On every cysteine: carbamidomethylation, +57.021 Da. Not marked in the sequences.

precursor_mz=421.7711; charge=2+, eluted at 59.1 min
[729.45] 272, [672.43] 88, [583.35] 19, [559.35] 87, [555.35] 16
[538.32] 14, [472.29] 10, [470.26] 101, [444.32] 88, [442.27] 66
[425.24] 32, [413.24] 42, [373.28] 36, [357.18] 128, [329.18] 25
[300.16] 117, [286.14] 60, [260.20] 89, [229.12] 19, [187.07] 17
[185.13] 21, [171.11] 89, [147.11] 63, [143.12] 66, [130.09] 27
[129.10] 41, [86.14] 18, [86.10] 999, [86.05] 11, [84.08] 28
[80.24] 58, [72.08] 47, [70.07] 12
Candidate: LGLDALLK (99%)
Chemical formula: C39H71N9O11 | Share of listed intensity explained: 92% | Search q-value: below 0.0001 | Protein: ABC transporter ATP-binding protein (FUT82_14285, A0A0B7GS33) | Position in protein: 513-520 | Neutral mass: 841.528 Da | Residues the ladder does not order: none
Assignments: {"84.08": "Imm-K-NH3", "86.10": "Imm-L/I", "129.10": "y1-H2O+", "130.09": "y1-NH3+", "143.12": "a2+", "147.11": "y1+", "171.11": "b2+", "185.13": "int AL", "187.07": "int DA", "229.12": "int LD", "260.20": "y2+", "286.14": "int GLD", "300.16": "int LDA", "357.18": "int GLDA", "373.28": "y3+", "413.24": "int LDAL", "442.27": "a5+", "444.32": "y4+", "470.26": "b5+", "555.35": "a6+", "559.35": "y5+", "583.35": "b6+", "672.43": "y6+", "729.45": "y7+"}

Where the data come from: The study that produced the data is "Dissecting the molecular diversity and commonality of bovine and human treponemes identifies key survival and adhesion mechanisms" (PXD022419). Comparative genomics of bovine digital dermatitis treponemes, human treponemes and a bovine gastrointestinal treponeme, supported by shotgun proteomics of the sequenced strains grown in routine culture. Proteomes were used to confirm expression of genes unique to bovine strains, such as the phosphate utilisation cluster and the mannuronic acid sugar pathway. Experimental condition: organism: Treponema phagedenis; material: cell pellet. Proteins were cut into peptides with trypsin. Spectra from Q Exactive.